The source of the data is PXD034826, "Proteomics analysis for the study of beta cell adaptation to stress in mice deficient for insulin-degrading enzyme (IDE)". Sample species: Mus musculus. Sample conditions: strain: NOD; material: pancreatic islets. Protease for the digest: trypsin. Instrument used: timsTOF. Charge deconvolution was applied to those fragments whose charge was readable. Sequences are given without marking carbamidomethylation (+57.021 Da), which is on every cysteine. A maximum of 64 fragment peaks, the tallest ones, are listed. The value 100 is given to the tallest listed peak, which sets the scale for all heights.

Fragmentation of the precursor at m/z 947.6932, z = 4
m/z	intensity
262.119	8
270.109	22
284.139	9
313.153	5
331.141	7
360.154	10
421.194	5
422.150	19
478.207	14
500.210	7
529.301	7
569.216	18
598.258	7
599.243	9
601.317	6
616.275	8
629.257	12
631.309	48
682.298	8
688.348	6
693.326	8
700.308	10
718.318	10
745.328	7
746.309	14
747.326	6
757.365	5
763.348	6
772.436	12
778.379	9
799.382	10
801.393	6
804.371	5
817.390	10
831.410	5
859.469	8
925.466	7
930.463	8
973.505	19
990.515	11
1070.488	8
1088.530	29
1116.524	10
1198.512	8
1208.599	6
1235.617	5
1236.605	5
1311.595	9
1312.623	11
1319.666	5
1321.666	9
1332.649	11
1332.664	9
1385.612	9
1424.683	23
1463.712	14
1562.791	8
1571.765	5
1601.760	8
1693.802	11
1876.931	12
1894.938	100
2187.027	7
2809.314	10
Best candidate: SNTGGQAFPQCVFDHWQILPGDPFDNSSRPSQVV, probability 90%
PTMs: only the fixed ones | Chemical formula: C167H243N47O53S | Protein match: Elongation factor 2 (Eef2, P58252) | Position in protein: 802-835 | Protein's organism: Mus musculus
Marked peaks: 270.109 int(PGD), 313.153 int(PSQ), 360.154 b4, 529.301 y5, 598.258 b7-H2O, 599.243 b7-NH3, 616.275 b7, 629.257 int(PGDPFD), 745.328 b8-H2O, 746.309 b8-NH3, 763.348 b8, 772.436 y7, 801.393 y15^2, 859.469 y8, 973.505 y9, 1088.530 y10, 1235.617 y11, 1332.649 y12, 1601.760 y15, 2187.027 b19